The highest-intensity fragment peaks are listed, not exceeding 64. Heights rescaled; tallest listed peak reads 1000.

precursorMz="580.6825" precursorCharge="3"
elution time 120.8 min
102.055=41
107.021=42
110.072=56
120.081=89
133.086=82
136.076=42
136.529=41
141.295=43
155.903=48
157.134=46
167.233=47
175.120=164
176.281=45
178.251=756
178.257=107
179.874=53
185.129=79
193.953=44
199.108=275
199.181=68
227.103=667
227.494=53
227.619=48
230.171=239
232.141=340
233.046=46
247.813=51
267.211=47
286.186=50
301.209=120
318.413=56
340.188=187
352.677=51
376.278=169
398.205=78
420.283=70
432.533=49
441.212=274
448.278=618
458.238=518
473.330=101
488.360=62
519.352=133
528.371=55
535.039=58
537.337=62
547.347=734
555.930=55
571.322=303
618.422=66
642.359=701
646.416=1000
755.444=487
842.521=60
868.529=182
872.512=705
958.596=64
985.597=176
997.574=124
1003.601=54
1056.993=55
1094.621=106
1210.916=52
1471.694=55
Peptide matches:
- (+229.16)-AFVVPEILALPEGR: near certain
Mods: a TMT 6/10/11-plex tag on the N-terminus; Elemental formula: C79[13C]4H135N18[15N]O21; Monoisotopic mass: 1739.0184 Da; Precursor error: +4.1 ppm; Share of listed intensity explained: 74%; Backbone bonds with an ion: 12 of 13; Protein match: Oligopeptidase F (Dhaf_3050, B8G012); Residues: 111-124; Protein's organism: Desulfitobacterium hafniense; Specificity: one end was not made by the enzyme; Residues the ladder does not order: P11-E12
Labelled peaks:
  175.12 y(1)+
  232.14 y(2)+
  458.24 y(4)+
  571.32 y(5)+
  642.36 y(6)+
  755.44 y(7)+
  868.53 y(8)+
  997.57 y(9)+
  1094.62 y(10)+
  301.21 b(1)+
  448.28 b(2)+
  547.35 b(3)+
  646.42 b(4)+
  872.51 b(6)+
  985.60 b(7)+
  441.21 y(4)-NH3+
  420.28 a(2)+
  519.35 a(3)+
  618.42 a(4)+
  157.13 LA-CO internal
  185.13 LA internal
  199.11 PE-CO internal
  227.10 PE internal
  340.19 PEI internal
  102.06 imm. E
  120.08 imm. F
  230.17 intact tag

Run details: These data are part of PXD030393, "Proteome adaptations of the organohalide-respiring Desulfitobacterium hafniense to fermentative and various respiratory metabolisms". The sample analysed here came from Desulfitobacterium hafniense DCB-2. Conditions of this sample: strain: DCB-2; material: cells; extract: OFF-Gel peptide fraction; fraction: 02. Proteins were digested with trypsin. Acquired on Orbitrap Fusion Lumos with HCD.